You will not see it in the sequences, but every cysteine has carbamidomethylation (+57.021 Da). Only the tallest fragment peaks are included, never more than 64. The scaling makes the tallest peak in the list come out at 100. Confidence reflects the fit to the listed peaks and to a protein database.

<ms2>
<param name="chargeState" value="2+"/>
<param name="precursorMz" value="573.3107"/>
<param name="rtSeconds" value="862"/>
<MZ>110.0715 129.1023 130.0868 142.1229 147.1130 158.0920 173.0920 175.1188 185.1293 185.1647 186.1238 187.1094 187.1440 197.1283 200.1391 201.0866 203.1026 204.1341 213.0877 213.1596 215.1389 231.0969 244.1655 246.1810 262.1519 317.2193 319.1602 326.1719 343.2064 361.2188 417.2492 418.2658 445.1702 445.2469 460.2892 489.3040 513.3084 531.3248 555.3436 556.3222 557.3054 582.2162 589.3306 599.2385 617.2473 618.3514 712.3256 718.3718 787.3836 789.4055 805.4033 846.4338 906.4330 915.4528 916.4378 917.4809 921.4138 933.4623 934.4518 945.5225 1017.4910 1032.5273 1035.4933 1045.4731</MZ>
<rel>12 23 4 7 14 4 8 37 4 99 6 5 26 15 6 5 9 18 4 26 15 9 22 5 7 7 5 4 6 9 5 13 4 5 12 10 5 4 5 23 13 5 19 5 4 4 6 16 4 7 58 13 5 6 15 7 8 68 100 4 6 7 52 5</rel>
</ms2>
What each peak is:
129.1023,y_1-H2O
130.0868,y_1-NH3
147.1130,y_1
185.1647,a_2
186.1238,y_2-H2O
187.1094,y_2-NH3
204.1341,y_2
213.1596,b_2
317.2193,y_3
418.2658,y_4
489.3040,y_5
618.3514,y_6
789.4055,y_8
846.4338,y_9
915.4528,y_10-H2O
916.4378,y_10-NH3
933.4623,y_10
1032.5273,y_11
Ranked matches: {"LVSGGNEATLGK": 0.99}
Modifications: none | Theoretical neutral mass: 1144.6088 Da | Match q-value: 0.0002 | Protein match: Carnitine O-palmitoyltransferase 2, mitochondrial (CPT2, Q2KJB7) | Protein positions: 306-317 | Protein's organism: Bos taurus

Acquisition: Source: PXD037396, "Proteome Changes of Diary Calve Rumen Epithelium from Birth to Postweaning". The sample under study is from Bos taurus. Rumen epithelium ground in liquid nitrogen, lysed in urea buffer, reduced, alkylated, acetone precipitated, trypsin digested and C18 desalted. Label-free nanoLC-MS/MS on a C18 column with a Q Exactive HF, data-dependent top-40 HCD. Experimental condition: strain: Holstein; material: rumen epithelium. The sample was digested using trypsin. Run on Q Exactive HF, fragmented with HCD.